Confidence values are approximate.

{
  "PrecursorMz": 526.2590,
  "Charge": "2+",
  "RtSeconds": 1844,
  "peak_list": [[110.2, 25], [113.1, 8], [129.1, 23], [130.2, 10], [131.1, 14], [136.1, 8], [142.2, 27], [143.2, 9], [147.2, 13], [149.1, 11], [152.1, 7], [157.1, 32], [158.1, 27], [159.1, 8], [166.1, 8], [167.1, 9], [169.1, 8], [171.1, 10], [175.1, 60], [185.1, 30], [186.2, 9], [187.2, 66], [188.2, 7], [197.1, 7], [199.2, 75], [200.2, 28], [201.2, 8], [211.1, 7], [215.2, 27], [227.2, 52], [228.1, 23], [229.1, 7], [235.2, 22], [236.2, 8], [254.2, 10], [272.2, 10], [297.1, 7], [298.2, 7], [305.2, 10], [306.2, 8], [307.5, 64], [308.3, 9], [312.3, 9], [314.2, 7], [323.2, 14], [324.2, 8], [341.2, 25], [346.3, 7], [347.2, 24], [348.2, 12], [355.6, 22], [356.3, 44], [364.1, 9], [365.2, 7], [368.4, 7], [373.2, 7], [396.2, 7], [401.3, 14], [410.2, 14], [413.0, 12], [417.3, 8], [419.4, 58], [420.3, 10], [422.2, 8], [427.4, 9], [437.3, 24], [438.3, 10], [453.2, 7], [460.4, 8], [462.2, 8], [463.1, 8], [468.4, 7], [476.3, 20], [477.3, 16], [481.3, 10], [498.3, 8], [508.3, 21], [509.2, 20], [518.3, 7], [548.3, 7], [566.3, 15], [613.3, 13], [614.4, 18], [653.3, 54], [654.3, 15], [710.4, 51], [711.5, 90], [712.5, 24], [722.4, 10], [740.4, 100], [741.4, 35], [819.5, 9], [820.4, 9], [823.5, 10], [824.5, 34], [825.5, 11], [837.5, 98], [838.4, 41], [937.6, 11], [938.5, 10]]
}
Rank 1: ITPSSEFDR
Match probability: 99%
Modifications: none | Formula: C45H70N12O17 | Monoisotopic mass: 1050.4982 Da | Precursor error: +5.0 ppm | Matched intensity: 34% | Bond coverage: 6 of 8 | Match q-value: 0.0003 | Protein match: Large ribosomal subunit protein uL4m (Tb11.02.3810, Q385G8) | Order taken from the database: I1-T2, F7-D8
Assigned peaks: 175.1 y1, 437.3 y3, 566.3 y4, 653.3 y5, 740.4 y6, 837.5 y7, 419.4 y7++, 215.2 b2, 312.3 b3, 157.1 y1-H2O, 272.2 y2-H2O, 548.3 y4-H2O, 722.4 y6-H2O, 820.4 y7-NH3, 197.1 b2-H2O, 468.4 b5-H2O, 187.2 a2, 654.3 y5 isotope, 741.4 y6 isotope, 838.4 y7 isotope

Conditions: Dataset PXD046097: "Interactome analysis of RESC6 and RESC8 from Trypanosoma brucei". The material is from Trypanosoma brucei. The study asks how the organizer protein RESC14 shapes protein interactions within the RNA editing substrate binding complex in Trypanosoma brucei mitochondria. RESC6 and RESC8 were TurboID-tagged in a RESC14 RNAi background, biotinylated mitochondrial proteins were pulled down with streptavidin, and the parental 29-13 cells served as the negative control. Proteins were cut into peptides with trypsin. Spectra were acquired by HCD fragmentation; the instrument was Orbitrap Fusion Lumos. Fragment masses are of low resolution, good to about 0.5 m/z.